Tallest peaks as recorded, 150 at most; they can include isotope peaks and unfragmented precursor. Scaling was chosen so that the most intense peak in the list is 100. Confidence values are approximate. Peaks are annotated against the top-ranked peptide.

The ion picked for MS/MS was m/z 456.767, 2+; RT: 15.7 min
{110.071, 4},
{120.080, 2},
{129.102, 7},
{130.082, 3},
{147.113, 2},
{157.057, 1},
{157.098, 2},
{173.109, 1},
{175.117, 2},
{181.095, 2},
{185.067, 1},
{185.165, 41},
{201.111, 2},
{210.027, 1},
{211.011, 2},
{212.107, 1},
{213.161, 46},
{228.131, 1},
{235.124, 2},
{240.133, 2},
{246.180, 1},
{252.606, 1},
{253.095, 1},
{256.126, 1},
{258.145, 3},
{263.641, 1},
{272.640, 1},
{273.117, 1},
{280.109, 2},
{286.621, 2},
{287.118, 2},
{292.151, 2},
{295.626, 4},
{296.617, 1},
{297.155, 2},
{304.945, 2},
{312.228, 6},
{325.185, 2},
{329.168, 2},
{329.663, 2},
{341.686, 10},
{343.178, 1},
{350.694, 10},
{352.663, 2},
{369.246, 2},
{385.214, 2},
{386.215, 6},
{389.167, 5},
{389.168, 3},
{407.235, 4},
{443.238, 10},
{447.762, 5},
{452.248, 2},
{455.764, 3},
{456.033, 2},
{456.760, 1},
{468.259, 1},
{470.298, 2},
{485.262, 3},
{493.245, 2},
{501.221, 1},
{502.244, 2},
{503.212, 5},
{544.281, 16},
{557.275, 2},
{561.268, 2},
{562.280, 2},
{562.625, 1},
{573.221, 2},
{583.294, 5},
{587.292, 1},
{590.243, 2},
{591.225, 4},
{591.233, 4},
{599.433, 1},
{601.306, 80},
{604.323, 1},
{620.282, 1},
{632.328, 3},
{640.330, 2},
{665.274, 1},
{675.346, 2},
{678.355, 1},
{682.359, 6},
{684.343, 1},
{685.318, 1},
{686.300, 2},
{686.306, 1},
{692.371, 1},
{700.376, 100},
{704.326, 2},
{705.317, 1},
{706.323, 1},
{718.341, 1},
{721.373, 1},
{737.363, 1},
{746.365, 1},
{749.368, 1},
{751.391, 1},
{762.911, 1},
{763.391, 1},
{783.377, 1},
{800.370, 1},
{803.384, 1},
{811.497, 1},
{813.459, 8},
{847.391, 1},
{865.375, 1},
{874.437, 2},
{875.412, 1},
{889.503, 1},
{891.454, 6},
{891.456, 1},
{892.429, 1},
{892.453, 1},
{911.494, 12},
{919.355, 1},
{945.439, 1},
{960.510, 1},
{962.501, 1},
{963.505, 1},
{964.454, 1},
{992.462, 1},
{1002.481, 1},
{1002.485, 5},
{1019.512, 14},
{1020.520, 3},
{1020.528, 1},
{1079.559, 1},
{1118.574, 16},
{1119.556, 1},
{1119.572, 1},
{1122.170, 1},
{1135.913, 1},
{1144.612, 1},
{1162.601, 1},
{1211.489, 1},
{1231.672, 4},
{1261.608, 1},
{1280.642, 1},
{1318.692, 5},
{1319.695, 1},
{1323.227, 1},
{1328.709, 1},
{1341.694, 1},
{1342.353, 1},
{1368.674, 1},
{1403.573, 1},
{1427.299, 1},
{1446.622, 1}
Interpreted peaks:
129.102 → VG-CO internal
157.098 → VG internal
175.117 → y1+
185.165 → a2+
213.161 → b2+
240.133 → VGT-H2O internal
258.145 → VGT internal
263.641 → y6-H2O++
272.640 → y6++
292.151 → y7-H2O++
312.228 → b3+
341.686 → y8-H2O++
350.694 → y8++
369.246 → b4+
386.215 → y4+
407.235 → y9++
443.238 → y5+
447.762 → p-H2O++
470.298 → b5+
544.281 → y6+
583.294 → y7-H2O+
601.306 → y7+
682.359 → y8-H2O+
700.376 → y8+
813.459 → y9+
Peptide call: VLVGTGPGGR (confidence 99%)
PTMs: none
Molecular formula: C39H69N13O12
Monoisotopic mass: 911.5189 Da
Intensity explained: 63%
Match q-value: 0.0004
Stretches of unproven order: P7-G9

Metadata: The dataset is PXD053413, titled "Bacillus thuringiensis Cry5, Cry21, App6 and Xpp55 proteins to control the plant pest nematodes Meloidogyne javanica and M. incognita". Sample organism: Bacillus thuringiensis. Protein digestion was performed with trypsin. Instrument for these spectra: TripleTOF 6600.